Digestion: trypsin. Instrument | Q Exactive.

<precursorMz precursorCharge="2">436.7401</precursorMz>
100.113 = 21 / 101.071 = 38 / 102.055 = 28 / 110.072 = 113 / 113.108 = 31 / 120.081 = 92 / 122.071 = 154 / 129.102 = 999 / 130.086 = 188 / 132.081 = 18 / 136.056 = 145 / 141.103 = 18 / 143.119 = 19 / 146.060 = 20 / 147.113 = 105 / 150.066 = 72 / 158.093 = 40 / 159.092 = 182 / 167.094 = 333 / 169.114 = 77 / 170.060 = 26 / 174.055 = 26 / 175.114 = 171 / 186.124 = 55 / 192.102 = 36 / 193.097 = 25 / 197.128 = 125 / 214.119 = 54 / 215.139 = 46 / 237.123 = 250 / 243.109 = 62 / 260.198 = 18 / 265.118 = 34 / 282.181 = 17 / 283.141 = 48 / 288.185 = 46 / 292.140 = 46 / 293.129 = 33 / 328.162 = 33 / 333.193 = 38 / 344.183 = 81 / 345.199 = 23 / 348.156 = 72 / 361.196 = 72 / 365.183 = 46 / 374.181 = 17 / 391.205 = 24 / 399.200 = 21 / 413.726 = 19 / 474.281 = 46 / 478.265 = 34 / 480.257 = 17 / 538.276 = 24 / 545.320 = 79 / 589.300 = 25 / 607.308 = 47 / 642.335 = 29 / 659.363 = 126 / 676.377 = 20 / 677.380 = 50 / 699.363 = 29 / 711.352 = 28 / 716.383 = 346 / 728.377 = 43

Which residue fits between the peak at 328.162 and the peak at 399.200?
The residue mass of alanine (A) is 71.037, which matches the gap of 71.038.

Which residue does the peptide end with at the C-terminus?
The residue is arginine (R).

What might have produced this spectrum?
[+57.0215]-VGNALWR - 85%

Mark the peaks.
y2 at 361.20; y3 at 474.28; y4 at 545.32; y5 at 659.36; y6 at 716.38; b2 at 214.12; b3 at 328.16; b4 at 399.20; y1-NH3 at 158.09; y5-NH3 at 642.34; y6-NH3 at 699.36; a1 at 129.10; a2 at 186.12; int GNA at 243.11; immonium W at 159.09